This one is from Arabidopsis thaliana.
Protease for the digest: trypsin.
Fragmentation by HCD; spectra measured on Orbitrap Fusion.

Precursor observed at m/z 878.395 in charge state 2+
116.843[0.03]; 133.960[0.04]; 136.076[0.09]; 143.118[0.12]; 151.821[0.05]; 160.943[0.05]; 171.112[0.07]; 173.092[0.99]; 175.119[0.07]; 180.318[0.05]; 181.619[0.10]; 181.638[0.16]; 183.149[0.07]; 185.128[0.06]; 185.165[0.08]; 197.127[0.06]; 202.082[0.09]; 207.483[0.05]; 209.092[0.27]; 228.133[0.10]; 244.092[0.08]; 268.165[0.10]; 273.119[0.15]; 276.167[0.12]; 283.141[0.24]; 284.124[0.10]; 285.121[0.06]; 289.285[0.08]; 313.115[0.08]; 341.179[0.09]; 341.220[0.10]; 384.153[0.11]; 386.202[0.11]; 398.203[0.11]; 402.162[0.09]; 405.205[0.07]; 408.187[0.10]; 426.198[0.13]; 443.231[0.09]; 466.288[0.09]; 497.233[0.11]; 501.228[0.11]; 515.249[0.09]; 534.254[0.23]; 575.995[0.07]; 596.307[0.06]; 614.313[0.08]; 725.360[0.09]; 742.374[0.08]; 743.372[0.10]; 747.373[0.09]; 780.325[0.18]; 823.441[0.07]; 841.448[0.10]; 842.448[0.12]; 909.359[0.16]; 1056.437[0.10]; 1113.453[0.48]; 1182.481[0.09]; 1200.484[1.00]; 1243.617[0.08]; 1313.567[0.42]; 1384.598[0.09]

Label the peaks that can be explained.
* 175.119 = y1 +R
* 276.167 = y2 +T
* 405.205 = y3 +E
* 534.254 = y4 +E
* 780.325 = y6 +MD
* 909.359 = y7 +E
* 1056.437 = y8 +F
* 1113.453 = y9 +G
* 1200.484 = y10 +S
* 1313.567 = y11 +L
* 1384.598 = y12 +A
* 171.112 = b2 +GL
* 443.231 = b5 +SNA
* 1182.481 = y10-H2O
* 426.198 = b5-NH3
* 143.118 = a2
* 273.119 = SNA internal
* 386.202 = LSNA internal

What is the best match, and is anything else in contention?
GLSNALSGFEMDEETR (very strong)

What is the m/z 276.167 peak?
The ion y2 accounts for m/z 276.167: the last 2 residues (TR), charge 1+.

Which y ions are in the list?
y1, y2, y3, y4, y6, y7, y8, y9, y10, y11 and y12.

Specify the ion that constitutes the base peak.
That's y10 at m/z 1200.484, in other words the last 10 residues (SGFEMDEETR), charge 1+.

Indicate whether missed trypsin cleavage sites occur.
Count: 0.